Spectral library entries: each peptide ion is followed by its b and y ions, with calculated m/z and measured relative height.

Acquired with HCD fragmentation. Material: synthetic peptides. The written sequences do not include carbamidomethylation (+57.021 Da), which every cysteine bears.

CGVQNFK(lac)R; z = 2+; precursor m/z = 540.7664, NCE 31
```
920.495: 261 <y7>
863.473: 277 <y6>
764.405: 999 <y5>
636.346: 565 <y4>
522.303: 285 <y3>
445.186: 2 <b4>
432.240: 26 <y6^2>
382.706: 22 <y5^2>
375.235: 207 <y2>
218.059: 6 <b2>
175.119: 449 <y1>
```

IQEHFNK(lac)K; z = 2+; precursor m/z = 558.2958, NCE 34
```
1002.500: 260 <y7>
969.479: 141 <b7>
874.442: 999 <y6>
769.363: 133 <b6>
745.399: 871 <y5>
655.320: 94 <b5>
608.340: 819 <y4>
508.251: 125 <b4>
501.754: 248 <y7^2>
461.272: 488 <y3>
437.725: 130 <y6^2>
373.203: 323 <y5^2>
371.193: 111 <b3>
347.229: 540 <y2>
242.150: 583 <b2>
147.113: 346 <y1>
```

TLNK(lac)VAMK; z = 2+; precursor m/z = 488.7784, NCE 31
```
875.502: 105 <y7>
830.444: 15 <b7>
762.418: 816 <y6>
699.404: 27 <b6>
648.375: 155 <y5>
628.366: 12 <b5>
529.298: 64 <b4>
448.259: 391 <y4>
381.713: 8 <y6^2>
349.190: 302 <y3>
329.182: 91 <b3>
324.691: 437 <y5^2>
278.153: 287 <y2>
224.633: 9 <y4^2>
215.139: 565 <b2>
147.113: 999 <y1>
```

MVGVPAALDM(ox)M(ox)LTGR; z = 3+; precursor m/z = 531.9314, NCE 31
```
1207.581: 47 <y11>
1148.515: 63 <b11>
1110.528: 168 <y10>
1039.491: 58 <y9>
968.454: 123 <y8>
855.370: 106 <y7>
740.343: 118 <y6>
682.339: 73 <y13^2>
604.294: 296 <y11^2>
593.308: 167 <y5>
555.296: 64 <b6>
484.731: 82 <y8^2>
484.259: 76 <b5>
446.272: 732 <y4>
428.189: 24 <y7^2>
387.206: 239 <b4>
333.188: 206 <y3>
297.157: 8 <y5^2>
288.138: 594 <b3>
231.116: 430 <b2>
175.119: 999 <y1>
```

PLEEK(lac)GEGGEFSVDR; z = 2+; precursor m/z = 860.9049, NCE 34
```
1510.666: 212 <y13>
1381.623: 127 <y12>
1252.580: 229 <y11>
1052.464: 487 <y10>
995.443: 141 <y9>
866.400: 291 <y8>
669.345: 68 <b5>
469.229: 138 <b4>
428.208: 81 <b7^2>
340.187: 170 <b3>
290.146: 51 <y2>
211.144: 248 <b2>
175.119: 999 <y1>
```

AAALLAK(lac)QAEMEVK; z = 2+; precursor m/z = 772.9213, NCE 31
```
1331.724: 14 <y11>
1218.640: 261 <y10>
1105.556: 529 <y9>
1039.578: 9 <b10>
1034.519: 228 <y8>
839.499: 9 <b8>
834.403: 172 <y7>
711.440: 22 <b7>
706.344: 166 <y6>
701.884: 13 <y12^2>
635.307: 135 <y5>
609.824: 14 <y10^2>
553.282: 162 <y9^2>
517.763: 12 <y8^2>
511.324: 87 <b6>
506.264: 154 <y4>
440.287: 216 <b5>
375.224: 25 <y3>
327.203: 592 <b4>
246.181: 362 <y2>
214.119: 999 <b3>
147.113: 707 <y1>
143.081: 310 <b2>
```

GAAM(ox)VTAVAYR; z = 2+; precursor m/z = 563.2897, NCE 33
```
997.514: 24 <y9>
926.476: 75 <y8>
779.441: 687 <y7>
717.360: 4 <b8>
680.373: 999 <y6>
618.292: 7 <b7>
579.325: 298 <y5>
547.254: 11 <b6>
508.288: 155 <y4>
499.260: 4 <y9^2>
463.742: 18 <y8^2>
446.207: 25 <b5>
409.219: 155 <y3>
347.138: 180 <b4>
340.690: 2 <y6^2>
338.182: 54 <y2>
200.103: 259 <b3>
175.119: 99 <y1>
129.066: 86 <b2>
```

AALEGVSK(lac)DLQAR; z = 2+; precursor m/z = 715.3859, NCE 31
```
1287.690: 65 <y11>
1174.606: 249 <y10>
1045.564: 714 <y9>
988.542: 194 <y8>
943.473: 37 <b9>
889.474: 999 <y7>
802.442: 200 <y6>
644.349: 33 <y11^2>
602.326: 246 <y5>
587.807: 24 <y10^2>
541.298: 105 <b6>
494.775: 12 <y8^2>
487.299: 211 <y4>
472.240: 12 <b9^2>
445.241: 48 <y7^2>
442.230: 125 <b5>
401.725: 4 <y6^2>
385.208: 109 <b4>
374.215: 87 <y3>
256.166: 400 <b3>
246.156: 194 <y2>
175.119: 329 <y1>
143.081: 201 <b2>
```

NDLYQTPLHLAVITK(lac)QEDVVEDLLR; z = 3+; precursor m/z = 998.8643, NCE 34
```
1365.716: 144 <b12>
1326.716: 999 <y22^2>
1215.622: 243 <y10>
1087.563: 203 <y9>
958.520: 209 <y8>
843.493: 151 <y7>
744.425: 218 <y6>
516.314: 124 <y4>
401.287: 227 <y3>
343.161: 417 <b3>
230.077: 223 <b2>
175.119: 664 <y1>
```

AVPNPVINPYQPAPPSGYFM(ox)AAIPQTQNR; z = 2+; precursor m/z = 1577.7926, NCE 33
```
1793.864: 36 <y16>
1145.573: 39 <y10>
998.538: 67 <y9>
927.501: 67 <y8>
897.436: 84 <y16^2>
856.464: 56 <y7>
743.379: 999 <y6>
691.414: 45 <b7>
578.330: 39 <b6>
479.261: 45 <b5>
289.162: 26 <y2>
175.119: 60 <y1>
```